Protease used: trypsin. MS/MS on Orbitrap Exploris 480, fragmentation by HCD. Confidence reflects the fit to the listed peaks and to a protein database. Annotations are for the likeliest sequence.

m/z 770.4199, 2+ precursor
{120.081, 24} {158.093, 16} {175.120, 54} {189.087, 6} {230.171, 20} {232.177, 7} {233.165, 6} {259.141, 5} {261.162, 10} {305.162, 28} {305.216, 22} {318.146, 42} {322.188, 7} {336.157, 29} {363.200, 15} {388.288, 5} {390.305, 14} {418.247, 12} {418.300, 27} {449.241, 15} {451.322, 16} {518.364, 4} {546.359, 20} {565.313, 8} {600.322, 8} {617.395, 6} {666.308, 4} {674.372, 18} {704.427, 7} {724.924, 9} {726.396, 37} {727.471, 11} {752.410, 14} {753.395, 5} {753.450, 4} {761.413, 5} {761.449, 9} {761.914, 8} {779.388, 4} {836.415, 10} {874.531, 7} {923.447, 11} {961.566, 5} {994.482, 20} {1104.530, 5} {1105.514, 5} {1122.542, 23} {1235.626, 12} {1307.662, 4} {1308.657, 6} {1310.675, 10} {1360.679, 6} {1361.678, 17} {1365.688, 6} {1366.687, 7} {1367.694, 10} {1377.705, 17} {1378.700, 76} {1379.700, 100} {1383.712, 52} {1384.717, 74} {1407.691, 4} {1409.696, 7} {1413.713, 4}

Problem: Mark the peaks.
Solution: y1-17 (158.093), y1 (175.120), y2-17 (259.141), intact tag (305.216), y3 (363.200), a1 (390.305), b1 (418.300), a2 (518.364), b2 (546.359), b3 (617.395), y6 (666.308), b4 (704.427), precursor-18^2 (761.413), b5 (761.449), precursor-17^2 (761.914), y7 (779.388), y8 (836.415), b6 (874.531), y9 (923.447), b7 (961.566), y10 (994.482), y11-18 (1104.530), y11-17 (1105.514), y11 (1122.542)

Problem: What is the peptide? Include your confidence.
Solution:
#1 (tmtpro)-LQASGLSSESTR 0.99

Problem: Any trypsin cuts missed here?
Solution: It has none.